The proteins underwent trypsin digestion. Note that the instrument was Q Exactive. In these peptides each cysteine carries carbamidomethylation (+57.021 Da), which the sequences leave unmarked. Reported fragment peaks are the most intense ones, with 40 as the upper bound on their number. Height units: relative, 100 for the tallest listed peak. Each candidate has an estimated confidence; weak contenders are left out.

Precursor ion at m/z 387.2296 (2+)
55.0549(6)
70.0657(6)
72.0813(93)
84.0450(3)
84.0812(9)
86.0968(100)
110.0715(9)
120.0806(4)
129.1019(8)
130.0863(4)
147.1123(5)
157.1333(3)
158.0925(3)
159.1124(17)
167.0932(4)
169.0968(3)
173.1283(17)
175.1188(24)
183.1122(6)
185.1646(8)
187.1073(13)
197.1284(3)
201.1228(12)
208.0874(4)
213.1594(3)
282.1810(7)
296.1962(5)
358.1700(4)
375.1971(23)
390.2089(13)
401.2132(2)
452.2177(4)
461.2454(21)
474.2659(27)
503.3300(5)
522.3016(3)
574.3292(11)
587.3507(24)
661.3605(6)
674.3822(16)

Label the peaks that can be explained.
y1+ = 175.1188; y3+ = 375.1971; y4+ = 474.2659; y5+ = 587.3507; y6+ = 674.3822; b2+ = 187.1073; y1-NH3+ = 158.0925; y3-NH3+ = 358.1700; b2-H2O+ = 169.0968; b3-H2O+ = 282.1810; a2+ = 159.1124; internal SL-CO = 173.1283; internal SL-H2O = 183.1122; internal LV-CO = 185.1646; internal SL = 201.1228; internal LV = 213.1594; immonium V = 72.0813; immonium E-H2O = 84.0450; immonium L/I = 86.0968

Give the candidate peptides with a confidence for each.
1. VSLVAER (99%)

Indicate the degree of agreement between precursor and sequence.
Calc. m/z 387.2294, error +0.4 ppm.